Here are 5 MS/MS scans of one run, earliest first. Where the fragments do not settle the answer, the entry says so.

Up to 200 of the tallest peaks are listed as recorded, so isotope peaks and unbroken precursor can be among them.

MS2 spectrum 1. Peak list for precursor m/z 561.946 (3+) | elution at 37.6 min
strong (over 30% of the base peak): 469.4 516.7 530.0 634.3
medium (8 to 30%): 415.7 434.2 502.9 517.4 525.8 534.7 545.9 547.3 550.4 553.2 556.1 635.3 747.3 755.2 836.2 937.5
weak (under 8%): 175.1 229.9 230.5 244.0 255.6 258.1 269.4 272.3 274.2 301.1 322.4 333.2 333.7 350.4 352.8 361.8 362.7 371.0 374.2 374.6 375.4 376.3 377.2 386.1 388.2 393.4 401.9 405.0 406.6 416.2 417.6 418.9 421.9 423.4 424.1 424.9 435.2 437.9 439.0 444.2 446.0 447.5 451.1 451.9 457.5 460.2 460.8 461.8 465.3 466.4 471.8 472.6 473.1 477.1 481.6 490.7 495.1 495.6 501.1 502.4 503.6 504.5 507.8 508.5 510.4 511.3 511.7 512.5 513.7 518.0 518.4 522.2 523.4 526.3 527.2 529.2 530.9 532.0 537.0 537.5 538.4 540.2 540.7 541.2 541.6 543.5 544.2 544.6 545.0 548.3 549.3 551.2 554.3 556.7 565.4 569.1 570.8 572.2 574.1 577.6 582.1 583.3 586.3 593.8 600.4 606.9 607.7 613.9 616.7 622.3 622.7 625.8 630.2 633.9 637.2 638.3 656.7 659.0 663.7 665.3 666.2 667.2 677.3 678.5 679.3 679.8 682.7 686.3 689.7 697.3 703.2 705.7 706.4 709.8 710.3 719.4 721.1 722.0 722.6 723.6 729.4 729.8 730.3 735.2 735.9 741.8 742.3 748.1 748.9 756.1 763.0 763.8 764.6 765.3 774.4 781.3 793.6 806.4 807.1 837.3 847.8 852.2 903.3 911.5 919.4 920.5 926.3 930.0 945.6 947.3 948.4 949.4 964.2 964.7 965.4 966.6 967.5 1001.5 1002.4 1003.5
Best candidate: HGDNLQGNTISLC[Carbamidomethyl]VR 99%
PTMs: carbamidomethylation on C13
Explained peaks:
y1 175.1
y7-H2O^2 415.7
b4 424.1
y3 434.2
y3+i 435.2
b9^2 469.4
b10-H2O^2 516.7
b10^2 525.8
y4 547.3
y4+i 548.3
p-H2O^3 556.1
y5 634.3
y5+i 635.3
b6 665.3
b6+i 666.2
y6 747.3
y6+i 748.1
b14^2 755.2
b9 937.5

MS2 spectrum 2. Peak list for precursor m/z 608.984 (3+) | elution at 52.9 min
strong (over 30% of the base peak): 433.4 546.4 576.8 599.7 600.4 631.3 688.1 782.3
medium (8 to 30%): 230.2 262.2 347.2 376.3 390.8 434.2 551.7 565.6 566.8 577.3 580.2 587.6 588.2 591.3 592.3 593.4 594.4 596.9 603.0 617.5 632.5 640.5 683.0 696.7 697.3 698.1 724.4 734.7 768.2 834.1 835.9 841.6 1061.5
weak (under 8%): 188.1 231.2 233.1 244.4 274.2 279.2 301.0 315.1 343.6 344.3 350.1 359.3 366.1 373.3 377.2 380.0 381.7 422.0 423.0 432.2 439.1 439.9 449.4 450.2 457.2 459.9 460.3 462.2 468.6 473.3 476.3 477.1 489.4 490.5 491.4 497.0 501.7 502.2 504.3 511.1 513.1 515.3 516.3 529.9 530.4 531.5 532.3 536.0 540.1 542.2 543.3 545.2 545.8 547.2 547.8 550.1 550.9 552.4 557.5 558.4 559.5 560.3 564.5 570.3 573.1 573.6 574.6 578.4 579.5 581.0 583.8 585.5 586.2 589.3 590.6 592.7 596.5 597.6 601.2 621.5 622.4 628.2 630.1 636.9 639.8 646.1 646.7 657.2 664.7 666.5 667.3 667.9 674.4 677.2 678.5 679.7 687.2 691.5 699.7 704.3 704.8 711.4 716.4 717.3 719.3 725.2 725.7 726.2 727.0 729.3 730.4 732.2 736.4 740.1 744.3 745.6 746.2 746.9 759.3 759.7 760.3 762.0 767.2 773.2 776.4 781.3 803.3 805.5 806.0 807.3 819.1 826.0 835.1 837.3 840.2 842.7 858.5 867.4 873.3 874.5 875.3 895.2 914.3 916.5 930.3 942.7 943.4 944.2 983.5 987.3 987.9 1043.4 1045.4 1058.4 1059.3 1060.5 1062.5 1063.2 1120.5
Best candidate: TNSHLLTYDSM[Oxidation]LGK[TMT6plex] 99%
PTMs: oxidation on M11 and a TMT 6/10/11-plex tag on K14
Explained peaks:
y4^2 347.2
y1 376.3
y1+i 377.2
y5^2 390.8
y2 433.4
y2+i 434.2
y3 546.4
y8^2 580.2
p-H2O^3 603.0
b11-H2O^2 631.3
b11^2 640.5
b6 666.5
b12-H2O^2 688.1
b12^2 697.3

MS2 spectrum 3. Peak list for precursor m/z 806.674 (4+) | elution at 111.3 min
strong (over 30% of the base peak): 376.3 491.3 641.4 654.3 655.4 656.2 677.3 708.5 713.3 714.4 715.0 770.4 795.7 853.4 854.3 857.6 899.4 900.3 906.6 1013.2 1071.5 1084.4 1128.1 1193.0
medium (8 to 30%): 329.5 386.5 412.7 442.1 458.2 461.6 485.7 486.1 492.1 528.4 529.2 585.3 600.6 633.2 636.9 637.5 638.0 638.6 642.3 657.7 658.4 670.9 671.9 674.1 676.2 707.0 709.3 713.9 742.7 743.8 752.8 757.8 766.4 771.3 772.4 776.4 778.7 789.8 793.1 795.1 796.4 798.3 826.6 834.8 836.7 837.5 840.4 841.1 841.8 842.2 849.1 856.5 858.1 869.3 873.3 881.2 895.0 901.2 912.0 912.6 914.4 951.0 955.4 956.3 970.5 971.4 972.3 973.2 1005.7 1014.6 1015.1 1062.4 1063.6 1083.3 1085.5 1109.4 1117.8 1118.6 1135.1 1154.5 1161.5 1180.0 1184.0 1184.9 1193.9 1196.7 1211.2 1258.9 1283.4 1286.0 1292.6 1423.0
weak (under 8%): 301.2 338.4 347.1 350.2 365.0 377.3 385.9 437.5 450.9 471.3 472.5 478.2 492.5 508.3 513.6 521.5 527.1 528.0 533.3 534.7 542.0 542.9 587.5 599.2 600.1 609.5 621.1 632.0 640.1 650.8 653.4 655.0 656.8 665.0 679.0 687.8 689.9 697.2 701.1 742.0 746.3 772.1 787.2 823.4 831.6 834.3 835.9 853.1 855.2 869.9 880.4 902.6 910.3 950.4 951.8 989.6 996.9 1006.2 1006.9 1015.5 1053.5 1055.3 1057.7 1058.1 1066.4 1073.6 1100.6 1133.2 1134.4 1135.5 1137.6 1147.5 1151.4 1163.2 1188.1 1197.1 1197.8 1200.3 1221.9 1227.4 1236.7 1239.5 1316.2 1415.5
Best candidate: [TMT6plex]-VQALEEAN[Deamidated]NDLENK[TMT6plex]IQDWYDK[TMT6plex] 50%; [TMT6plex]-VQALEEANN[Deamidated]DLENK[TMT6plex]IQDWYDK[TMT6plex] 30%; [TMT6plex]-VQALEEANNDLEN[Deamidated]K[TMT6plex]IQDWYDK[TMT6plex] 15%
Explained peaks, taking the likeliest candidate:
a1 301.2
y1 376.3
y1+i 377.3
y2 491.3
y2+i 492.1
b3 528.4
b4 641.4
y3 654.3
b5 770.4
b5+i 771.3
y4-NH3 823.4
y4 840.4
b6 or y10^2 899.4
y5 955.4
b7 970.5
y12^2 1013.2
b14^2 1014.6
b15^2 1071.5
b16^2 1135.1
b17^2 1193.0
y7 1196.7

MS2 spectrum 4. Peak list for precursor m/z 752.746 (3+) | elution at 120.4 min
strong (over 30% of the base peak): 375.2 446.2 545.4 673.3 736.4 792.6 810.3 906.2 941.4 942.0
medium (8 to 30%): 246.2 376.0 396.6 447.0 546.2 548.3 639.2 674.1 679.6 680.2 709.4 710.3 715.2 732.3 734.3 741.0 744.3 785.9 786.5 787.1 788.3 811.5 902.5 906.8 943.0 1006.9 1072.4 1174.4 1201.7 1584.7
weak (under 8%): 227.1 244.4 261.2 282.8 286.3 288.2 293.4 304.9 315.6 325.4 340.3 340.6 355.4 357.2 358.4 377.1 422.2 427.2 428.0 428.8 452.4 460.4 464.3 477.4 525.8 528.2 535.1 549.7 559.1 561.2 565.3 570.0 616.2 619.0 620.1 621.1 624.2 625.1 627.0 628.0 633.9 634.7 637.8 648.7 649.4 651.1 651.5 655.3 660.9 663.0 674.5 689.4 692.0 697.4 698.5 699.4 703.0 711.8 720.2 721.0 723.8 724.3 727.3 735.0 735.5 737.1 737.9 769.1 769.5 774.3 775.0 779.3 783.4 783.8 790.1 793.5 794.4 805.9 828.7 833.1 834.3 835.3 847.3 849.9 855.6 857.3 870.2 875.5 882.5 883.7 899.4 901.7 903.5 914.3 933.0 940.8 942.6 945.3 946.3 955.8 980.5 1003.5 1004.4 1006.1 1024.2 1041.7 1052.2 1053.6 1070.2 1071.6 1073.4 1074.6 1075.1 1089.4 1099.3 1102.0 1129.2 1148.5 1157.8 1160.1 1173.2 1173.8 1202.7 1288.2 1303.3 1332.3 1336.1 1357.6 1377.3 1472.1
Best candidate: PLLNSIATPYSEALLQVAEAR 99%
PTMs: none
Explained peaks:
y2 246.2
y3-H2O 357.2
y3 375.2
y3+i 376.0
y4 446.2
y5 545.4
y6-H2O 655.3
y6 673.3
b13^2 679.6
b7 709.4
y7 786.5
b15^2 792.6
y15^2 or b8 810.3
b17^2 906.2
b18^2 942.0

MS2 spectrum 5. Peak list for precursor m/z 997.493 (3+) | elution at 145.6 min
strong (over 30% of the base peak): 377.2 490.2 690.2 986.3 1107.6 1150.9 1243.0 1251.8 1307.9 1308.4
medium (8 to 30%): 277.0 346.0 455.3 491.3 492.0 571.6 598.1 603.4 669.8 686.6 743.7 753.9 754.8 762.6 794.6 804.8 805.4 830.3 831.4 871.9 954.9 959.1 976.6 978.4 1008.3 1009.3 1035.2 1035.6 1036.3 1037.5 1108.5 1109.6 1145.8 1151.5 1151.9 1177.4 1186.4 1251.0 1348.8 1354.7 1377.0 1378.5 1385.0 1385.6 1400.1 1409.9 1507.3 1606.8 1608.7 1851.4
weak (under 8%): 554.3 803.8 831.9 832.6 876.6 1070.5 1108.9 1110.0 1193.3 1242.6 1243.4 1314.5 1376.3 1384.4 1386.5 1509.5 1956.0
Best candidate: [TMT6plex]-NVTGTEYISANQVADYC[Carbamidomethyl]NASIITTR 90%
PTMs: a TMT 6/10/11-plex tag on the N-terminus and carbamidomethylation on C17
Explained peaks:
y3 377.2
y4 490.2
y4+i 491.3
b8^2 554.3
y5 603.4
y6 690.2
b12^2 754.8
b13^2 803.8
b14-H2O^2 830.3
b6 831.4
b16^2 978.4
b8 1107.6
b8+i 1108.5
b19^2 1150.9
b21^2 1251.0
b22^2 1307.9
b13 1606.8
b16 1956.0

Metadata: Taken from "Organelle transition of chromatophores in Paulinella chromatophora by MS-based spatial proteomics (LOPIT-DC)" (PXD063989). organism=Paulinella chromatophora. Bead-beating lysis, differential centrifugation into 10 fractions plus lysate; protein aggregation capture with trypsin digestion; TMT 11-plex labelling and pooling; 8 peptide fractions by BioSPE PepFrac tips; Orbitrap Fusion Lumos. Conditions of this sample: material: cells; channels: 10 differential centrifugation fractions plus whole cell lysate. The protease here was trypsin. Recorded with CID fragmentation (instrument: Orbitrap Fusion Lumos). Fragment tolerance: 0.5 m/z.